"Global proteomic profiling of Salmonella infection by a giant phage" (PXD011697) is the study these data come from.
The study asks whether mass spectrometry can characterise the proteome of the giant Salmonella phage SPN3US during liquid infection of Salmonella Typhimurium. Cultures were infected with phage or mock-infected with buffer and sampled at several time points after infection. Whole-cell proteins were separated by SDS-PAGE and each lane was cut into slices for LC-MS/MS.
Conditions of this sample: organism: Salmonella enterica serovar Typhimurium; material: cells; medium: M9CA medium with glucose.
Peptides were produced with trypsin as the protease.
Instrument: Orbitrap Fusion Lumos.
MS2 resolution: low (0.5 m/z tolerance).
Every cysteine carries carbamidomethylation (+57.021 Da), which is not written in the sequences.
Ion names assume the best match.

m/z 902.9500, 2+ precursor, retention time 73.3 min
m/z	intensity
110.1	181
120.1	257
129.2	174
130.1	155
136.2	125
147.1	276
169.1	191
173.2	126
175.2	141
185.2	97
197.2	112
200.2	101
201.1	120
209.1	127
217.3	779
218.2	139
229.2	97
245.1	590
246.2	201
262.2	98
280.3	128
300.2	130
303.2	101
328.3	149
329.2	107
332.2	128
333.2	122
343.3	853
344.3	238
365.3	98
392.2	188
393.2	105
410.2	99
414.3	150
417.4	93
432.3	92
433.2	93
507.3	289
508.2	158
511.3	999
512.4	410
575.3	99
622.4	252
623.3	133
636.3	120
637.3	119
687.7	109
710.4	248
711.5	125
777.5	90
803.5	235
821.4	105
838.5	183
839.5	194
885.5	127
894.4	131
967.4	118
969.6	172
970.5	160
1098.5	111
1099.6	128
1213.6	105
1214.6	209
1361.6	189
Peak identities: {"147.1": "y1 +K", "246.2": "y2 +V", "343.3": "y3 +P", "414.3": "y4 +A", "511.3": "y5 +P", "710.4": "y7 +AQ", "838.5": "y8 +Q", "969.6": "y9 +M", "1098.5": "y10 +E", "1213.6": "y11 +D", "201.1": "b2 +LS", "967.4": "b8", "129.2": "y1-H2O", "229.2": "y2-NH3", "622.4": "y6-NH3", "173.2": "a2", "417.4": "a4", "120.1": "F immonium", "512.4": "y5 iso1", "623.3": "y6-NH3 iso1", "711.5": "y7 iso1"}
Top candidate: LSPFFDEMQAQPAPVK (99%)
PTMs: none; Formula: C83H125N19O24S; Precursor mass error: -0.6 ppm; Share of listed intensity explained: 42%; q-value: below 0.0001; Residues the ladder does not order: L1-S2, P3-F5, A10-Q11